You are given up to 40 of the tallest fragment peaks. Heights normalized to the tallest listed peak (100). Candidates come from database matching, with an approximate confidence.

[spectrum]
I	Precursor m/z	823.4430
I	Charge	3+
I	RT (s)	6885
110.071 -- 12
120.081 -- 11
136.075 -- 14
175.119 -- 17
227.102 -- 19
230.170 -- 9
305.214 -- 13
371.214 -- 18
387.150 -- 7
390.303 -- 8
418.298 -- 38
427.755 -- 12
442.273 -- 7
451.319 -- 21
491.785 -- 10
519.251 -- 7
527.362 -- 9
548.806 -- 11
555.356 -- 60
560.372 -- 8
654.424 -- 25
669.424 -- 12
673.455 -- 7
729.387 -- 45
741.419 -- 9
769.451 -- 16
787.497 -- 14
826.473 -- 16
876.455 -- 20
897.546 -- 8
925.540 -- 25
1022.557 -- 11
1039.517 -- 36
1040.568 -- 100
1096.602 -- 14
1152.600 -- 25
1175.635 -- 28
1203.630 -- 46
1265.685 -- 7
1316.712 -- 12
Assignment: (+304.21)-IHVN(+0.98)GVDYLIYFPITQDR - 0.99
Calculated mass: 2467.3072 Da
Precursor error: -0.0 ppm
Protein match: Small ribosomal subunit protein uS9m (Mrps9, Q9D7N3)
Residues: 287-304
Organism: Mus musculus
Annotated peaks:
175.119  y1
519.251  y4
729.387  y6
876.455  y7
1039.517  y8
1152.600  y9
1265.685  y10
418.298  b1
555.356  b2
654.424  b3
769.451  b4
826.473  b5
925.540  b6
1040.568  b7
1203.630  b8
1316.712  b9
1022.557  b7-H2O
390.303  a1
527.362  a2
897.546  a6
1175.635  a8
387.150  internal-N(+0.98)GVD
110.071  H immonium
120.081  F immonium
136.075  Y immonium
305.214  cleaved tag

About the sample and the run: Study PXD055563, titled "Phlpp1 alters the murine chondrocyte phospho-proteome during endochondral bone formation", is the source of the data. The sample was obtained from Mus musculus. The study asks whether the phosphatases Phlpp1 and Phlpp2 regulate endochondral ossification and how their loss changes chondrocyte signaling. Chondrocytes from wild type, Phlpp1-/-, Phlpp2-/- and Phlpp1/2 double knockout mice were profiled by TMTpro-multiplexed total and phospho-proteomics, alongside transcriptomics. Digestion: trypsin. MS/MS acquired on Orbitrap Fusion Lumos.